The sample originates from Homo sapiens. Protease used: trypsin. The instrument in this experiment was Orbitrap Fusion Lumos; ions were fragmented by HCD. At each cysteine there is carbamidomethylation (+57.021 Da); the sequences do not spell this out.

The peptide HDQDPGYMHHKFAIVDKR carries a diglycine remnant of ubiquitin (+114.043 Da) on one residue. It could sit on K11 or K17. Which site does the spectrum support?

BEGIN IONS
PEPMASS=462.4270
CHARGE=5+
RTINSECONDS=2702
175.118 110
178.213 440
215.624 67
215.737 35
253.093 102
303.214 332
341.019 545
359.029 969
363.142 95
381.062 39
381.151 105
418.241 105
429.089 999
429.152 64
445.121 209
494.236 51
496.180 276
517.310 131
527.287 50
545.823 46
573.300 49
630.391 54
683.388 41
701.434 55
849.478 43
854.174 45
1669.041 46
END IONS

It is on K11, making the peptide HDQDPGYMHHK[GG]FAIVDKR. Looking at y2 at 303.214, y3 at 418.241 and y4 at 517.310, the match is with K11, not with K17.

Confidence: 99%
Interpreted peaks:
| m/z | ion |
|---|---|
| 175.118 | y1 |
| 253.093 | b2 |
| 303.214 | y2 |
| 363.142 | b3-18 |
| 381.151 | b3 |
| 418.241 | y3 |
| 496.180 | b4 |
| 517.310 | y4 |
| 545.823 | y8(2+) |
| 630.391 | y5 |
| 701.434 | y6 |